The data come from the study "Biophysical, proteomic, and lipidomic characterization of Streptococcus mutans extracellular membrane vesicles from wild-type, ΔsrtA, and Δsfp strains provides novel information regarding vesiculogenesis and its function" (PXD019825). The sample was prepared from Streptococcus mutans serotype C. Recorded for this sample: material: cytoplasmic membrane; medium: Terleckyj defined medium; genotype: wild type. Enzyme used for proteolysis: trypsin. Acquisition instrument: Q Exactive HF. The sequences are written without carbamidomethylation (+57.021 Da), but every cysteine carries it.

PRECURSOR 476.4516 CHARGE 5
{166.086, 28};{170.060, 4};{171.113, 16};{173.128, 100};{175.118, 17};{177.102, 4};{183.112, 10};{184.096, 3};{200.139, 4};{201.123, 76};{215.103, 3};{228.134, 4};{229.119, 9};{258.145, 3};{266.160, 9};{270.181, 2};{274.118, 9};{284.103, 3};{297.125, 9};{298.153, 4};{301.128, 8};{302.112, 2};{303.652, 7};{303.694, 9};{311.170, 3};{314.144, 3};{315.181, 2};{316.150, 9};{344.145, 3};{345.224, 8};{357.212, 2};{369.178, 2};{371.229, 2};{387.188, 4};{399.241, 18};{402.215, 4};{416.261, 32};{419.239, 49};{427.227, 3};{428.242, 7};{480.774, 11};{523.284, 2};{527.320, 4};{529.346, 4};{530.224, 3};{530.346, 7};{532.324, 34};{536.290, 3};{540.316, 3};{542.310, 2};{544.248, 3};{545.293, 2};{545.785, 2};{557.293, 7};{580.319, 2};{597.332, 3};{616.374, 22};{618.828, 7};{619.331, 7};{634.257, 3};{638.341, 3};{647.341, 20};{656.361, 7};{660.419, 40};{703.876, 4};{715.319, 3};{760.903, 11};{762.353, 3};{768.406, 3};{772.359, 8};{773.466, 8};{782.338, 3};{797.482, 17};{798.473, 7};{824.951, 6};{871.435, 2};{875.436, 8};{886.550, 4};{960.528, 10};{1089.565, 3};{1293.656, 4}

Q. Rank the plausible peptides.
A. TVDLDWKNLGFEYHKLPFR [0.99]

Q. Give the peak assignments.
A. 175.118 is y1 | 419.239 is y3 | 532.324 is y4 | 660.419 is y5 | 797.482 is y6 | 399.241 is y6^2+ | 480.774 is y7^2+ | 545.293 is y8^2+ | 618.828 is y9^2+ | 647.341 is y10^2+ | 703.876 is y11^2+ | 760.903 is y12^2+ | 824.951 is y13^2+ | 201.123 is b2 | 316.150 is b3 | 402.215 is y3-NH3 | 536.290 is y8-H2O^2+ | 183.112 is b2-H2O | 173.128 is a2 | 200.139 is int NL-CO | 215.103 is int VD | 228.134 is int NL | 229.119 is int DL | 266.160 is int HK | 274.118 is int DW-CO | 301.128 is int YH | 302.112 is int DW | 315.181 is int WK | 344.145 is int DLD | 530.224 is int DLDW | 542.310 is int WKNL | 544.248 is int DWKN | 619.331 is y9^2+ M+1
Another precursor seems to contribute: LGANAILGVSIAVAR, 3+, precursor 475.62. Ions: 171.113 is b2 | 345.224 is y3 | 416.261 is y4 | 427.227 is b5 | 529.346 is y5 | 540.316 is b6 | 616.374 is y6